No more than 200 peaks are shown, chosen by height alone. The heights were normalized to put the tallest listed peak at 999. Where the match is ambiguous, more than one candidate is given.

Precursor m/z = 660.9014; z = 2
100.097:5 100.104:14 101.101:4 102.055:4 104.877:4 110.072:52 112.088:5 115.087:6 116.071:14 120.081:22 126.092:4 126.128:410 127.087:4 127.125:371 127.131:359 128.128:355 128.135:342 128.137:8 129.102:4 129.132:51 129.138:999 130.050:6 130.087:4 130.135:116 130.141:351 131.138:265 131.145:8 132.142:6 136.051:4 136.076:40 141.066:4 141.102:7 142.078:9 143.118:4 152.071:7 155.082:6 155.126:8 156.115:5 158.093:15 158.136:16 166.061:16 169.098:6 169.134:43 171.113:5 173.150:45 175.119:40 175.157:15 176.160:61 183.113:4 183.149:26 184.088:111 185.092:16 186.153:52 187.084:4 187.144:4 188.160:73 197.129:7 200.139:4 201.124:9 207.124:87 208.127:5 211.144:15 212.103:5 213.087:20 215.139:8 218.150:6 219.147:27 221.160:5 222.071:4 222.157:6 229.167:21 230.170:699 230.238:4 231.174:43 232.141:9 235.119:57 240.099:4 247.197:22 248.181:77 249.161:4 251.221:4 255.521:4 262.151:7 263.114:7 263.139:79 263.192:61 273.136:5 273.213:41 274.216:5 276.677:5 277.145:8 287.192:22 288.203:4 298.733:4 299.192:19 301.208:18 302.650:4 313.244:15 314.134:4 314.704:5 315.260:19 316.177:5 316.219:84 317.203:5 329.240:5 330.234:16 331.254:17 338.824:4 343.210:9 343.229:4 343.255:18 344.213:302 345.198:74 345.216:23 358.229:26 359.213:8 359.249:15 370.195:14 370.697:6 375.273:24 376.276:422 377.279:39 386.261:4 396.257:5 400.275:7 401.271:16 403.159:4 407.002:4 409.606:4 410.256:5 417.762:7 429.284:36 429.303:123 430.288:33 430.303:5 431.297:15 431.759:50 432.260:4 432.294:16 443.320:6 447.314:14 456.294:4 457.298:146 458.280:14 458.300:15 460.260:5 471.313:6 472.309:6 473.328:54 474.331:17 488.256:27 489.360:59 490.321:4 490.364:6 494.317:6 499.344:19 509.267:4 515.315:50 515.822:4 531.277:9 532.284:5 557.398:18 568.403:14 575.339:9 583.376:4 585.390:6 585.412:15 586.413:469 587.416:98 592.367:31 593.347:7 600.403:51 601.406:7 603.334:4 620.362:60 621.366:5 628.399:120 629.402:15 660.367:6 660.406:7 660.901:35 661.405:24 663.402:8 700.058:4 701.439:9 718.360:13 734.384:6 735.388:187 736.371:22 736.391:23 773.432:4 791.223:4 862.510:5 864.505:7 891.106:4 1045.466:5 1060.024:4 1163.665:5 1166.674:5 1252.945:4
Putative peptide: [TMT6plex]-NLYDPLK[TMT6plex]
Est. probability: 0.99
Close rivals: -
Elemental formula: C56[13C]8H103N11[15N]2O16 | Mass error: +2.1 ppm | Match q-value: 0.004 | Taxon: Emiliania huxleyi
Labelled peaks: 126.128 reporter ion, 127.125 reporter ion, 127.131 reporter ion, 128.128 reporter ion, 128.135 reporter ion, 128.137 reporter ion, 129.132 reporter ion, 129.138 reporter ion, 130.135 reporter ion, 130.141 reporter ion, 131.138 reporter ion, 131.145 reporter ion, 132.142 reporter ion iso1, 136.076 Imm-Y, 183.149 int. PL-28, 185.092 int. DP-28, 211.144 int. PL, 213.087 int. DP, 230.170 whole tag, 231.174 whole tag iso1, 316.219 a(1), 344.213 b(1), 345.216 b(1) iso1, 359.249 y(1)-17, 376.276 y(1), 377.279 y(1) iso1, 429.303 a(2), 430.303 a(2) iso1, 457.298 b(2), 458.300 b(2) iso1, 489.360 y(2), 490.364 y(2) iso1, 568.403 y(3)-18, 586.413 y(3), 587.416 y(3) iso1, 592.367 a(3), 603.334 b(3)-17, 620.362 b(3), 621.366 b(3) iso1, 660.901 precursor^2, 661.405 precursor^2 iso1, 701.439 y(4), 718.360 b(4)-17, 735.388 b(4), 736.391 b(4) iso1, 864.505 y(5)

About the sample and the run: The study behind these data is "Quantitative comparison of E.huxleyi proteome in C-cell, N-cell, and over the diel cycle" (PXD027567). The sample was taken from Emiliania huxleyi. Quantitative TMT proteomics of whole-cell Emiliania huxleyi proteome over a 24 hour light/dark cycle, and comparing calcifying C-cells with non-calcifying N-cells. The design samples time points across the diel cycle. Protease for the digest: trypsin. The spectra come from Q Exactive HF, and fragmentation was by HCD.